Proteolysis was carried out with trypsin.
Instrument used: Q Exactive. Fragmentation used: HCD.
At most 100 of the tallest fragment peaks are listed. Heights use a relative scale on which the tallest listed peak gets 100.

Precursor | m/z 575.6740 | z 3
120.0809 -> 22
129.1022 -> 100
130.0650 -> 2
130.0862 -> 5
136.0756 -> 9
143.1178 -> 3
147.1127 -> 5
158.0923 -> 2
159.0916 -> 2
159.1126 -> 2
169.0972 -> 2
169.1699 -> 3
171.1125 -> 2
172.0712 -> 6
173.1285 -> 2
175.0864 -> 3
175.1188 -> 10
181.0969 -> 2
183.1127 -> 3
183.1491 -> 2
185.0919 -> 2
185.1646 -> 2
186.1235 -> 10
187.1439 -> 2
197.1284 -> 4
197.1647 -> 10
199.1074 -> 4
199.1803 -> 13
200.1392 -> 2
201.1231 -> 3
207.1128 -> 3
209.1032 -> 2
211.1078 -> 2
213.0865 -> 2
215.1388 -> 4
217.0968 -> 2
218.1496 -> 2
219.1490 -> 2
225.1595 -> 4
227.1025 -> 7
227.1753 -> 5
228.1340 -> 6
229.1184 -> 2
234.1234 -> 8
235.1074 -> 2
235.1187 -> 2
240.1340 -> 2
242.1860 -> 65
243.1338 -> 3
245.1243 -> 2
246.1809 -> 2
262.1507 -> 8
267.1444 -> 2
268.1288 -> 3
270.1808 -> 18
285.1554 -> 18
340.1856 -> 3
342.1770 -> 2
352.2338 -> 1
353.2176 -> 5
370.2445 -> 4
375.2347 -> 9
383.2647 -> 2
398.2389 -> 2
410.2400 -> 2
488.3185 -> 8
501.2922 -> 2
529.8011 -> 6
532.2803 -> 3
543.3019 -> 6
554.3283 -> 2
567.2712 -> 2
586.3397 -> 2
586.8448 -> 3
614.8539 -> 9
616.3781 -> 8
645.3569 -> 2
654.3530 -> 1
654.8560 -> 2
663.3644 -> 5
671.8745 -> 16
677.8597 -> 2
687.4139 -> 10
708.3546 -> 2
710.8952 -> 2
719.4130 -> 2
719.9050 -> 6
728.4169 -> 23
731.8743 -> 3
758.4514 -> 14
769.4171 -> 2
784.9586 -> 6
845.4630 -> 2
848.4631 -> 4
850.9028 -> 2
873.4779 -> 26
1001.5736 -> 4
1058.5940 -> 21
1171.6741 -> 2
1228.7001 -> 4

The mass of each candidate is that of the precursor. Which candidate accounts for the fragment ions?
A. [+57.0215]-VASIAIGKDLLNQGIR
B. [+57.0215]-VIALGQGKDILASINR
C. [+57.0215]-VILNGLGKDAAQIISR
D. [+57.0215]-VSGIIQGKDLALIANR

Candidate C.

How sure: 85%
Peak labels: 129.1022 (a1+), 143.1178 (internal GL-CO), 158.0923 (y1-NH3+), 171.1125 (internal GL), 172.0712 (internal NG), 173.1285 (internal IS-CO), 175.1188 (y1+), 183.1127 (internal IS-H2O), 186.1235 (internal GK), 199.1803 (internal IL-CO), 200.1392 (internal LN-CO), 201.1231 (internal IS), 227.1753 (internal IL), 228.1340 (internal LN), 242.1860 (a2+), 245.1243 (y2-NH3+), 262.1507 (y2+), 270.1808 (b2+), 285.1554 (internal LNG), 342.1770 (internal NGLG), 375.2347 (y3+), 383.2647 (b3+), 398.2389 (internal ILNG), 488.3185 (y4+), 501.2922 (y9++), 529.8011 (y10++), 554.3283 (b5+), 586.3397 (y11++), 586.8448 (y11++ M+1), 614.8539 (y12++), 616.3781 (y5+), 663.3644 (y13-NH3++), 671.8745 (y13++), 687.4139 (y6+), 719.4130 (y14-H2O++), 719.9050 (y14-NH3++), 728.4169 (y14++), 758.4514 (y7+), 784.9586 (y15++), 873.4779 (y8+), 1001.5736 (y9+), 1058.5940 (y10+), 1171.6741 (y11+), 1228.7001 (y12+)